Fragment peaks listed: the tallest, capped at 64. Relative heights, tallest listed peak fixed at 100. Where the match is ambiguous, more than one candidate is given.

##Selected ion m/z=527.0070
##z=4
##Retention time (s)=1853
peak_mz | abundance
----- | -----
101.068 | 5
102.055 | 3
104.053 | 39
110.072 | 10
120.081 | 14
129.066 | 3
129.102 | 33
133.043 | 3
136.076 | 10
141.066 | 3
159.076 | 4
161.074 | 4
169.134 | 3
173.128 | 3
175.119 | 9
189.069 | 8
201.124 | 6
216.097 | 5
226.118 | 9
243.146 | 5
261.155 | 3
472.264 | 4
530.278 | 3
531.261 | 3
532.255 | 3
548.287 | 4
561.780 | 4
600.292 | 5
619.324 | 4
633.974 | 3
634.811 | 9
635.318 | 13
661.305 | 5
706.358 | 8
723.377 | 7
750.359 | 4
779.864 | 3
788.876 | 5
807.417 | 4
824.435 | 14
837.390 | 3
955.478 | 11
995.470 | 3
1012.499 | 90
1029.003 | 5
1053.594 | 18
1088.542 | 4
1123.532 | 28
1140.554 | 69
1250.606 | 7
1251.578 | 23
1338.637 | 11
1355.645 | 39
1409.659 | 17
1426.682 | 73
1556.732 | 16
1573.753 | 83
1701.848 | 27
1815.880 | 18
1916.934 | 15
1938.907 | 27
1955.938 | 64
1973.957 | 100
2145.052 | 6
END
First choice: MGTNKFASQQGMTAYGTRR
Confidence: firm, 99%
Elemental formula: C87H141N29O28S2
Theoretical neutral mass: 2103.9942 Da
Precursor error: +2.2 ppm
Matched intensity: 81%
Cleavages seen: 13 of 18
Taxon: Mus musculus
Measured neutral mass: 2103.999 Da
Marked peaks:
| m/z | ion |
|---|---|
| 175.119 | y1 |
| 824.435 | y7 |
| 955.478 | y8 |
| 1012.499 | y9 |
| 1140.554 | y10 |
| 634.811 | y11 2+ |
| 1355.645 | y12 |
| 1426.682 | y13 |
| 1573.753 | y14 |
| 1701.848 | y15 |
| 1815.880 | y16 |
| 1916.934 | y17 |
| 1973.957 | y18 |
| 189.069 | b2 |
| 532.255 | b5 |
| 750.359 | b7 |
| 837.390 | b8 |
| 472.264 | y4-NH3 |
| 706.358 | y6-NH3 |
| 995.470 | y9-NH3 |
| 1123.532 | y10-NH3 |
| 561.780 | y10-H2O 2+ |
| 1250.606 | y11-H2O |
| 1251.578 | y11-NH3 |
| 1409.659 | y13-NH3 |
| 1556.732 | y14-NH3 |
| 1955.938 | y18-H2O |
| 661.305 | b6-H2O |
| 161.074 | a2 |
| 141.066 | int. GT-H2O |
| 159.076 | int. GT |
| 216.097 | int. TN |
| 243.146 | int. NK |
| 104.053 | immonium M |
| 120.081 | immonium F |
| 136.076 | immonium Y |
| 635.318 | y11 2+ iso1 |

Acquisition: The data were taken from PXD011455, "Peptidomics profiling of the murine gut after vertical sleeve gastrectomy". The biological material was derived from Mus musculus. Sample conditions: extract: 80% acetonitrile supernatant, HLB solid phase extraction, reduced and alkylated peptides. The peptides under study were measured in the absence of a protease digestion step. What were the spectra measured on? Q Exactive.